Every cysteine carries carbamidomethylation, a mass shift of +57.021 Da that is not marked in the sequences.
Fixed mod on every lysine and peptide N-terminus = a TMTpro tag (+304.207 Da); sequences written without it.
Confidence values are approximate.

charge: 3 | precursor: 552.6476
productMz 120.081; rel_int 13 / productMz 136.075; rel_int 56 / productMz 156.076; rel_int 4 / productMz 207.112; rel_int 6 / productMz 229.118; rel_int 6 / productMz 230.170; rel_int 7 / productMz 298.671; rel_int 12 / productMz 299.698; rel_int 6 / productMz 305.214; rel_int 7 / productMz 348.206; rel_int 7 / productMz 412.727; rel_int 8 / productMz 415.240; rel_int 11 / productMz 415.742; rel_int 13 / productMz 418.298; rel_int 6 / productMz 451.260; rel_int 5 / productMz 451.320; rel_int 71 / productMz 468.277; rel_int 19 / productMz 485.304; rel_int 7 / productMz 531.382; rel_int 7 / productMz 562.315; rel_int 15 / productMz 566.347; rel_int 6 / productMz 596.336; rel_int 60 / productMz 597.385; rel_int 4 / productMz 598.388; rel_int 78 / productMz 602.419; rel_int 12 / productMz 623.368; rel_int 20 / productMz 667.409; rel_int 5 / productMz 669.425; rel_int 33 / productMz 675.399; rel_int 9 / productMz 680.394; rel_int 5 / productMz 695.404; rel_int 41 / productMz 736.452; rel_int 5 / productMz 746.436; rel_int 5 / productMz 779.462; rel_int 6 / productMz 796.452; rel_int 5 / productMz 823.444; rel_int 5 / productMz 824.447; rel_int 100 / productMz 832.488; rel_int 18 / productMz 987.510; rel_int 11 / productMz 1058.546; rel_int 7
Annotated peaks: 451.320 is y1 | 598.388 is y2 | 299.698 is y2++ | 669.425 is y3 | 832.488 is y4 | 468.277 is b1 | 596.336 is b2 | 695.404 is b3 | 824.447 is b4 | 987.510 is b5 | 1058.546 is b6 | 667.409 is a3 | 796.452 is a4 | 229.118 is int(VE) | 120.081 is immonium F | 136.075 is immonium Y | 305.214 is cleaved tag
Possible peptides:
- YQVEYAFK - 0.99
Formula: C67[13C]14H120N12[15N]4O20; Monoisotopic mass: 1654.9216 Da; Precursor error: -0.4 ppm; Share of listed intensity explained: 75%; Cleavages seen: 7 of 7; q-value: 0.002; Protein's organism: Homo sapiens; Termini: one end was not made by the enzyme

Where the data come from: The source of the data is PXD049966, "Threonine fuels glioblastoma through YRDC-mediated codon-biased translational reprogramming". Taxonomy: Homo sapiens. The sample: strain: GSC456; material: glioblastoma stem cells; health: glioblastoma; fraction: 04. The proteins underwent trypsin digestion. Measured on Orbitrap Fusion Lumos (HCD).